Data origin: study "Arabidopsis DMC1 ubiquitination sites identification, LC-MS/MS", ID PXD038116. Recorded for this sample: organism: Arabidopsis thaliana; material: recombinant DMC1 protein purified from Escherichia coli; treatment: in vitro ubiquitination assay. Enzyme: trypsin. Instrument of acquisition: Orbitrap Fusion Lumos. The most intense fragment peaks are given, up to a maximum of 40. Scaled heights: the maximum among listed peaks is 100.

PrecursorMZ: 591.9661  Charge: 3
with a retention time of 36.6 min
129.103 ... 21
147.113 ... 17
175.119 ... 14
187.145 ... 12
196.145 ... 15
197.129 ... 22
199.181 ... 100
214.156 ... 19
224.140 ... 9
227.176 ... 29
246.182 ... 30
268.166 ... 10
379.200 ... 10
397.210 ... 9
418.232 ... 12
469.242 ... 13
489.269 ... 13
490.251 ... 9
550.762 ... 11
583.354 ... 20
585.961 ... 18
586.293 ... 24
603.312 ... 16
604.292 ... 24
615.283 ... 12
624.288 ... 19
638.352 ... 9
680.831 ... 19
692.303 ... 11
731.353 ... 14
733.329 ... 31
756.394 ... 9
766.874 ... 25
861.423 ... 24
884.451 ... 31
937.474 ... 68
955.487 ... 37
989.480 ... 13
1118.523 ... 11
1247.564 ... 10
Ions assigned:
175.119: y1+
214.156: a2+
224.140: b2-H2O+
397.210: b4-NH3+
550.762: y8-H2O++
585.961: prec-H2O+++
586.293: prec-NH3+++
604.292: y4+
615.283: y9-H2O++
624.288: y9++
638.352: b6-H2O+
680.831: y10++
731.353: y11++
733.329: y5+
766.874: y12++
861.423: y6+
989.480: y7+
1118.523: y8+
1247.564: y9+
Candidates, best first:
  QLATLEEQKENWER - very high
Mods: none
Elemental formula: C76H120N22O27
Calculated monoisotopic mass: 1772.8693 Da
Precursor mass error: +4.0 ppm
Share of listed intensity explained: 38%
Bond coverage: 10 of 13
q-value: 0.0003
Observed mass: 1772.876 Da